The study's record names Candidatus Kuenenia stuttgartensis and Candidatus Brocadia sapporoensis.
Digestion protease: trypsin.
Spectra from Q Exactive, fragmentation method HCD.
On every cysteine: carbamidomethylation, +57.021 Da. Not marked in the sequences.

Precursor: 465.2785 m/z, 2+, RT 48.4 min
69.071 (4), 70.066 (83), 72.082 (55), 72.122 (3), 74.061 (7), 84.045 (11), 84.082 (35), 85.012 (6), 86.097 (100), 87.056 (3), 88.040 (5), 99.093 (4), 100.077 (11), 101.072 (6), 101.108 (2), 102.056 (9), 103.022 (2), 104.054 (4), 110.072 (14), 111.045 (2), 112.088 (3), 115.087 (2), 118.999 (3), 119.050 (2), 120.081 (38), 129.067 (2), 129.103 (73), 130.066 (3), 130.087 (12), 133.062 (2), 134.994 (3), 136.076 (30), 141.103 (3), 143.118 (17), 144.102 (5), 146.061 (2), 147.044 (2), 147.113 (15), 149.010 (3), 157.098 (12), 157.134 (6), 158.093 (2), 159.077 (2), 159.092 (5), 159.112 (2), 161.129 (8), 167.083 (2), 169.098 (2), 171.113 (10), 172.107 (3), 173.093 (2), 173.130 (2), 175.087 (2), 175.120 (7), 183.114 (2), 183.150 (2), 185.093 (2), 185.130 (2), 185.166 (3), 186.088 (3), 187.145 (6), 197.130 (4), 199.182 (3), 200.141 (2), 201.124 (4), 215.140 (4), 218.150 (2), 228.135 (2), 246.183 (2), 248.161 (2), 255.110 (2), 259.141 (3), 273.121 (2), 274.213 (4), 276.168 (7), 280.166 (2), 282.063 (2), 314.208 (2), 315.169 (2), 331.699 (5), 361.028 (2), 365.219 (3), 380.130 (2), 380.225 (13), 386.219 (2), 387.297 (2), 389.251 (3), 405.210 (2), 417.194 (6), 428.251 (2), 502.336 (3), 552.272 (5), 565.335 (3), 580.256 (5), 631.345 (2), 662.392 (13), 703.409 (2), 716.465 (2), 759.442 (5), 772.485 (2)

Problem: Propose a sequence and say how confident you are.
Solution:
1) VAPPSLFAK | 99%

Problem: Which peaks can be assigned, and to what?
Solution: y1 (147.113), y2 (218.150), y6 (662.392), y6^2 (331.699), y7 (759.442), y7^2 (380.225), b2 (171.113), b4 (365.219), b6 (565.335), y1-H2O (129.103), y1-NH3 (130.087), y2-H2O (200.141), y2-NH3 (201.124), a2 (143.118), int(AP-CO) (141.103), int(PS-CO) (157.098), int(PS-H2O) (167.083), int(AP) (169.098), int(PS) (185.093), imm. P (70.066), imm. V (72.082), imm. K-NH3 (84.082), imm. L/I (86.097), imm. K (101.108), imm. F (120.081)

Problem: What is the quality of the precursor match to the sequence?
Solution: Error in ppm: +4.6 (calculated m/z 465.2764).

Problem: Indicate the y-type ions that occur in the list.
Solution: y1, y2, y6 and y7.